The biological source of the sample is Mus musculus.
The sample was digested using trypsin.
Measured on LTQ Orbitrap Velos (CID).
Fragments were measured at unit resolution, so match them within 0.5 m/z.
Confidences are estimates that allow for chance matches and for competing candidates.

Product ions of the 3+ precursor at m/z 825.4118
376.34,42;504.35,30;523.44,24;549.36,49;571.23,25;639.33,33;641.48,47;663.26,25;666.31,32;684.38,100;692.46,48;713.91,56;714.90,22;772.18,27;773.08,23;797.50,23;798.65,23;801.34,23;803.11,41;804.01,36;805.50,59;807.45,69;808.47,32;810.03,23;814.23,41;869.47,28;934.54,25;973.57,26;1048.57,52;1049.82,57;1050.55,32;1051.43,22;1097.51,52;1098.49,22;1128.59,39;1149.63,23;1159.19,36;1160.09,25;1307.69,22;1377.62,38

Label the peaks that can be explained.
- b4, 805.50
- b13++, 1049.82
- y8++, 713.91
- b6, 1048.57
- y6, 1097.51
- y6++, 549.36
- b3, 692.46
- y3, 641.48
- y1, 376.34
- b8, 1377.62
- y2, 504.35
- y4, 869.47
- y12++, 973.57
- y7++, 663.26
- b7, 1149.63
- y6 isotope, 1098.49

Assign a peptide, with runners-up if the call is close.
{"[TMT6plex]-WLYIQDTC[Nethylmaleimide]PMC[Nethylmaleimide]HQK[TMT6plex]": 0.99}